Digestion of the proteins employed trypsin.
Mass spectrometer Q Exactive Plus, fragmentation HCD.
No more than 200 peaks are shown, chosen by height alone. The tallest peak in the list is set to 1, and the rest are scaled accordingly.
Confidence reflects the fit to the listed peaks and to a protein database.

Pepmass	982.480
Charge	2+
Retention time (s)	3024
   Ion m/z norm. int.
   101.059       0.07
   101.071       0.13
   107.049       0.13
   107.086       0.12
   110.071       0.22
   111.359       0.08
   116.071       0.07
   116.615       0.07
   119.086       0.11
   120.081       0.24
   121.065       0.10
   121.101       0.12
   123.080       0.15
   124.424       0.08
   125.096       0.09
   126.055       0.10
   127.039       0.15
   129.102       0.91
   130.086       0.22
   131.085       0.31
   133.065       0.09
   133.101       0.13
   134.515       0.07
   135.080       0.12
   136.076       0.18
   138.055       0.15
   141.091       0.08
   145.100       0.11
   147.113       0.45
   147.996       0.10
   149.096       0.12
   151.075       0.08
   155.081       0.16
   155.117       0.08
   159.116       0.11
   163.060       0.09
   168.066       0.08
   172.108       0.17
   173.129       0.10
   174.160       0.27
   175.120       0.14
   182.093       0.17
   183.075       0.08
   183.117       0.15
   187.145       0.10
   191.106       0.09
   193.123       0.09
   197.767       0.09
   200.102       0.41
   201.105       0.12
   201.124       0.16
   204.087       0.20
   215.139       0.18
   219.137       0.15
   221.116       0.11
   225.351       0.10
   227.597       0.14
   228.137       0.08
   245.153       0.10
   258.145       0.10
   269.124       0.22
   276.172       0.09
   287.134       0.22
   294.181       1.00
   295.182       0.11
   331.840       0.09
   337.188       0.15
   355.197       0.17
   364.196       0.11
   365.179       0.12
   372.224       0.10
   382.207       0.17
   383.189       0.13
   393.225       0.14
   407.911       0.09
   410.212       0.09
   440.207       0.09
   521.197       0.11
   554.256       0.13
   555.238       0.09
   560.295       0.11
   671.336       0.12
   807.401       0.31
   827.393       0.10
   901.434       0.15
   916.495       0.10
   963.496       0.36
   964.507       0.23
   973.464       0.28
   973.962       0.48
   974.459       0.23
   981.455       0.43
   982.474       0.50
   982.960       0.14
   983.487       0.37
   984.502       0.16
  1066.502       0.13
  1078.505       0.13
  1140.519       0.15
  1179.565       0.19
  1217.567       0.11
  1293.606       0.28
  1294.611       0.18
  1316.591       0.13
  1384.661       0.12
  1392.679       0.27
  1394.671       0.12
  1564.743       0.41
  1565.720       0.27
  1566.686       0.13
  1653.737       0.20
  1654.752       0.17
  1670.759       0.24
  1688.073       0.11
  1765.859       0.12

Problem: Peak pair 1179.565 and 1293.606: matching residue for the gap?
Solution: The gap equals 114.041 and corresponds to asparagine (N), which has a residue mass of 114.043.

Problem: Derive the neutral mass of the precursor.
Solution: Using (m/z − 1.00728) × 2, the mass is 1962.945 Da.

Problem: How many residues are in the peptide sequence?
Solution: The peptide is 18 residues long.

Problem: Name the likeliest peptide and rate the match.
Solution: QATVGDVNTDRPGMLDFK (near certain)

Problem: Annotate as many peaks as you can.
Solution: 147.113 y1; 294.181 y2; 807.401 y7; 963.496 y8; 1179.565 y10; 1293.606 y11; 1392.679 y12; 1564.743 y14; 200.102 b2; 671.336 b7; 1670.759 b16; 129.102 y1-H2O; 130.086 y1-NH3; 182.093 b2-H2O; 183.075 b2-NH3; 382.207 b4-H2O; 383.189 b4-NH3; 440.207 b5-NH3; 554.256 b6-H2O; 555.238 b6-NH3; 1140.519 b11-NH3; 1653.737 b16-NH3; 827.393 b16-NH3²⁺; 101.071 a1; 172.108 a2; 973.464 precursor-H2O²⁺; 973.962 precursor-NH3²⁺; 982.474 precursor²⁺; 155.081 internal PG; 258.145 internal TVG; 120.081 Imm-F; 201.105 b2 13C; 295.182 y2 13C; 964.507 y8 13C; 974.459 precursor-NH3²⁺ 13C; 1294.611 y11 13C; 1654.752 b16-NH3 13C

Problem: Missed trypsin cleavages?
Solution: Missed cleavages: none.

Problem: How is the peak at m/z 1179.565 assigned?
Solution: The peak at m/z 1179.565 is y10: the last 10 residues (TDRPGMLDFK), charge 1+.